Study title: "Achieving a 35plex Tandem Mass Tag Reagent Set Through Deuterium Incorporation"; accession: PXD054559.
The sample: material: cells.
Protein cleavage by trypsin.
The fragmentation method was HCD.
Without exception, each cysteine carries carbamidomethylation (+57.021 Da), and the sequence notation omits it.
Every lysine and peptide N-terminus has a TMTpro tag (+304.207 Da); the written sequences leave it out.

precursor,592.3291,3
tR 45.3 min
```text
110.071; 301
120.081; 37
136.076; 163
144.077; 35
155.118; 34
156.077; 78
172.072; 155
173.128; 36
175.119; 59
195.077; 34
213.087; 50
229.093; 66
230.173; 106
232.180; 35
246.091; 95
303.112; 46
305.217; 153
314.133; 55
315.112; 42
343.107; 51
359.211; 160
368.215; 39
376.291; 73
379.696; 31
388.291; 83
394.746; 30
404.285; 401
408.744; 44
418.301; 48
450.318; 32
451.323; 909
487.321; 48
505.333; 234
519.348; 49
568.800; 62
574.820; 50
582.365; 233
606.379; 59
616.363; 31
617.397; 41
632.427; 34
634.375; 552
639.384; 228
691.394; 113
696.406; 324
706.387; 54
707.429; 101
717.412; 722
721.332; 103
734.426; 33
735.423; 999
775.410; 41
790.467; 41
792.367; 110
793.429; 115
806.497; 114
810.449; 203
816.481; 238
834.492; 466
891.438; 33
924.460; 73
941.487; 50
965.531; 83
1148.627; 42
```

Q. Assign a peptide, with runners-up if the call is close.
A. VTETVMNGGMK
Confidence in the match: 99%

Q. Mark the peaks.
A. 735.423: b4; 451.323: y1; 717.412: b4-H2O; 634.375: b3; 834.492: b5; 404.285: b1; 696.406: y4; 816.481: b5-H2O; 505.333: b2; 582.365: y2; 639.384: y3; 810.449: y5; 172.072: internal-NG; 305.217: tag ion; 793.429: y5-NH3; 806.497: a5; 707.429: a4; 246.091: internal-MN; 965.531: b6; 924.460: y6-NH3; 376.291: a1; 229.093: internal-NGG; 606.379: a3; 941.487: y6; 487.321: b2-H2O; 303.112: internal-MNG; 144.077: internal-NG-CO; 616.363: b3-H2O

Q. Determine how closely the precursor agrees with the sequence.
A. m/z (calc) = 592.3278; error = +2.3 ppm.

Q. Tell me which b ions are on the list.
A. b1, b2, b3, b4, b5 and b6.